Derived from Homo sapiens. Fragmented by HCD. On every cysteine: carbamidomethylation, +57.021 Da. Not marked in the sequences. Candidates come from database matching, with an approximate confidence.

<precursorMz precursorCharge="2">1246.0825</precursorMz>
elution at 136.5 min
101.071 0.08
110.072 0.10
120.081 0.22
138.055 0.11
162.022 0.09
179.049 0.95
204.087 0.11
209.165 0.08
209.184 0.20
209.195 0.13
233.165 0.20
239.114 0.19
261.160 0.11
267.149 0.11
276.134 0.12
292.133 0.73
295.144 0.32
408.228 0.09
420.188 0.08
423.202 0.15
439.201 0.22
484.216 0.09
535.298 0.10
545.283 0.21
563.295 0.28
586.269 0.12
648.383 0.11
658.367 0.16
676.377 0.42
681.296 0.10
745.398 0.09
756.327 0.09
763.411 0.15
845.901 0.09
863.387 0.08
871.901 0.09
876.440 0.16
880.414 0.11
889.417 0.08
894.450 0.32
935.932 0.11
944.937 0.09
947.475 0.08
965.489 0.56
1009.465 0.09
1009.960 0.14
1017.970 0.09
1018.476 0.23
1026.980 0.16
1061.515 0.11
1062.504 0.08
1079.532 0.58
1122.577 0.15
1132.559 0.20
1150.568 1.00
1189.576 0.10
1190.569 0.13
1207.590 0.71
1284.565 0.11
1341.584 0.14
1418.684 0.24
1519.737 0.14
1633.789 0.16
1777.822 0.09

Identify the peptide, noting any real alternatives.
HTGPGILSMANAGPNTNGSQFFIC
Est. probability: 0.99

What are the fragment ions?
[(179.049, "y1"), (292.133, "y2"), (439.201, "y3"), (586.269, "y4"), (1284.565, "y11"), (1341.584, "y12"), (239.114, "b2"), (563.295, "b6"), (676.377, "b7"), (763.411, "b8"), (894.450, "b9"), (965.489, "b10"), (1079.532, "b11"), (1150.568, "b12"), (1207.590, "b13"), (1418.684, "b15"), (1519.737, "b16"), (1633.789, "b17"), (845.901, "b18++"), (1777.822, "b19"), (889.417, "b19++"), (1026.980, "b21++"), (545.283, "b6-H2O"), (658.367, "b7-H2O"), (745.398, "b8-H2O"), (876.440, "b9-H2O"), (947.475, "b10-H2O"), (1061.515, "b11-H2O"), (1062.504, "b11-NH3"), (1132.559, "b12-H2O"), (1189.576, "b13-H2O"), (1190.569, "b13-NH3"), (880.414, "b19-H2O++"), (944.937, "b20-NH3++"), (1017.970, "b21-H2O++"), (1018.476, "b21-NH3++"), (535.298, "a6"), (648.383, "a7"), (1122.577, "a12"), (233.165, "internal FI-CO"), (261.160, "internal FI"), (267.149, "internal FF-CO"), (276.134, "internal QF"), (295.144, "internal FF"), (408.228, "internal FFI"), (420.188, "internal GSQF"), (423.202, "internal QFF"), (484.216, "internal PNTNG"), (101.071, "imm(Q)"), (110.072, "imm(H)"), (120.081, "imm(F)")]

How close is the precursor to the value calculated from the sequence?
We calculate m/z 1246.0783, so the error is +3.4 ppm.